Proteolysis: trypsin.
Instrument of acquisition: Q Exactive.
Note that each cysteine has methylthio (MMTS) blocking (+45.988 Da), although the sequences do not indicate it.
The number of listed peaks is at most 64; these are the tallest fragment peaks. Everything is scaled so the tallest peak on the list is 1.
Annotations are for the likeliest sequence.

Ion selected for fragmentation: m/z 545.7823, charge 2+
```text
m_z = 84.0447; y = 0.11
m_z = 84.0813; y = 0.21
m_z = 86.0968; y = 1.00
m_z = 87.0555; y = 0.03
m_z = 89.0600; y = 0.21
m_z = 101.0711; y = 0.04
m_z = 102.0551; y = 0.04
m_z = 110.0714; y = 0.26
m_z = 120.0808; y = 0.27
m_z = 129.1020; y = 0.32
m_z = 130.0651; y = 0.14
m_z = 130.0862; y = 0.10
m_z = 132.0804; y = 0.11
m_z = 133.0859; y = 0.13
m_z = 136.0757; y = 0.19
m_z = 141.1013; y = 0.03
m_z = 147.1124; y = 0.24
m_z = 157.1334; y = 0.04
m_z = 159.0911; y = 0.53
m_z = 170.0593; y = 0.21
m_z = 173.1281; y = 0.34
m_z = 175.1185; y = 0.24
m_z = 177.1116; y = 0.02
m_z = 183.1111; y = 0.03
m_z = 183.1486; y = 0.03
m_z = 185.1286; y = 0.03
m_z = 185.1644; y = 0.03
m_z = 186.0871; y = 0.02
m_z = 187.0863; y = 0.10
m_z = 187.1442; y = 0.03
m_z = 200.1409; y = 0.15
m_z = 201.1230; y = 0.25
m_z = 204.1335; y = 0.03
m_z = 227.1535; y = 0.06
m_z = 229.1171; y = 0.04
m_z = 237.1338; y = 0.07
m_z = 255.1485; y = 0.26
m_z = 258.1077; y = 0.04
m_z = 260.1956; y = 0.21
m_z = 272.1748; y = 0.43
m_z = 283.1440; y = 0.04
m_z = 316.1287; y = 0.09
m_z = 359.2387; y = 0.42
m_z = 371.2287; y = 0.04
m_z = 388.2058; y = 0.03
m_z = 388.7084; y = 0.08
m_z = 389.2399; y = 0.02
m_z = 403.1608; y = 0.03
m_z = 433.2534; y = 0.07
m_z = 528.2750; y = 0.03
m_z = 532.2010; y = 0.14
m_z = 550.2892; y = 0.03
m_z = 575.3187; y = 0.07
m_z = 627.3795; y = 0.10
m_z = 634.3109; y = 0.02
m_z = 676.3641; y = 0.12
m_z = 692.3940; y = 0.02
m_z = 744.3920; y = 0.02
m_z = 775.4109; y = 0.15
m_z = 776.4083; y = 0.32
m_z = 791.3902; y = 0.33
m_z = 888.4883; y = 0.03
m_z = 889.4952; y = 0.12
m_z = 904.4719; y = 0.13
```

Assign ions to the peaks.
147.1124  y1
260.1956  y2
389.2399  y3
575.3187  y4
676.3641  y5
791.3902  y6
904.4719  y7
129.1020  y1-18
130.0862  y1-17
371.2287  y3-18
272.1748  a2
403.1608  DTW internal
532.2010  DTWE internal
84.0447  imm(E-18)
84.0813  imm(K-17)
86.0968  imm(L/I)
102.0551  imm(E)
159.0911  imm(W)

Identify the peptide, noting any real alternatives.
{"WIDTWEIK": "99%"}

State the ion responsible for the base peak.
The ion imm(L/I) gives the peak at m/z 86.0968; it corresponds to the immonium ion of leucine or isoleucine.

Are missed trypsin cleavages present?
No missed cleavages.

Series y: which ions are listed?
y1, y2, y3, y4, y5, y6 and y7.